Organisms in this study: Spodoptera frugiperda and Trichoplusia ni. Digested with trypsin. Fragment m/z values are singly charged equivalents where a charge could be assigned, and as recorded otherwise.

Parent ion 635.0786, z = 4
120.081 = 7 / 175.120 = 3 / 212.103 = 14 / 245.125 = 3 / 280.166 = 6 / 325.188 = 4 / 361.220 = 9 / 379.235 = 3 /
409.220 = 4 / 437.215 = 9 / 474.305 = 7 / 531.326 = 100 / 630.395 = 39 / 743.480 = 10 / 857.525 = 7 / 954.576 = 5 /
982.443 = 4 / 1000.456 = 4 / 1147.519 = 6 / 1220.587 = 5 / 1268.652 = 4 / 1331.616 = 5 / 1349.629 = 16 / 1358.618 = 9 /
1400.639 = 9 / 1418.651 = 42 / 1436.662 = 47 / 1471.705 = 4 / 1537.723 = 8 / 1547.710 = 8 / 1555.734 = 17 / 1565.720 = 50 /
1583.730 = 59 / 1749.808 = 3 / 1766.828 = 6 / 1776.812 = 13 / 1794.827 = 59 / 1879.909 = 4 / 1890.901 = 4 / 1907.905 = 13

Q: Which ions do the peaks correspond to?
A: Imm-F (120.081), y1 (175.120), int(PN) (212.103), y2-17 (245.125), int(PNL) (325.188), y3 (361.220), a4 (409.220), b4 (437.215), y4 (474.305), y5 (531.326), y6 (630.395), y7 (743.480), y8 (857.525), y9 (954.576), b11 (1220.587), b12-18 (1331.616), b12 (1349.629), b13-18 (1418.651), b13 (1436.662), a14 (1555.734), b14-18 (1565.720), b14 (1583.730), a16 (1766.828), b16-18 (1776.812), b16 (1794.827), a17 (1879.909), b17-17 (1890.901), b17 (1907.905)

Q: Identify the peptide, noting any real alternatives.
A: EVAHPLRDGMNESFPNLVGLVSR, probability 99%